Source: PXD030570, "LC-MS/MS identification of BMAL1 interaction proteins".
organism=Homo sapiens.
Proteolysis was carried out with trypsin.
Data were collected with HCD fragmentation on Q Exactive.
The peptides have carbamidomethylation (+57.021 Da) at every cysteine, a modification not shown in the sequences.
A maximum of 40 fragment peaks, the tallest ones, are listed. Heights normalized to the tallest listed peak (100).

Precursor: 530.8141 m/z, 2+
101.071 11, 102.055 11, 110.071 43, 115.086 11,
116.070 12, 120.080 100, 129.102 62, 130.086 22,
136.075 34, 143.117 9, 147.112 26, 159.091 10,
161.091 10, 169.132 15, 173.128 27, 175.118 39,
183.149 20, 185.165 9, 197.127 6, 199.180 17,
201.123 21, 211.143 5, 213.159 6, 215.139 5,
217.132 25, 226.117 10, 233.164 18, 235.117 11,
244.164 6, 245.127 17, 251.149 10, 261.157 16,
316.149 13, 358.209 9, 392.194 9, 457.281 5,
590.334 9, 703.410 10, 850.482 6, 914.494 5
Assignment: LPFIVVMNK
Probability: 99%
Mods: none; Matched intensity: 42%; Backbone bonds with an ion: 6 of 8; Protein's organism: Homo sapiens; Residues whose order the peaks leave open: L1-P2
Fragment ions:
120.080 → F immonium
129.102 → y1-H2O+
130.086 → y1-NH3+
147.112 → y1+
183.149 → a2+
211.143 → b2+
261.157 → y2+
358.209 → b3+
392.194 → y3+
457.281 → internal PFIV
590.334 → y5+
703.410 → y6+
850.482 → y7+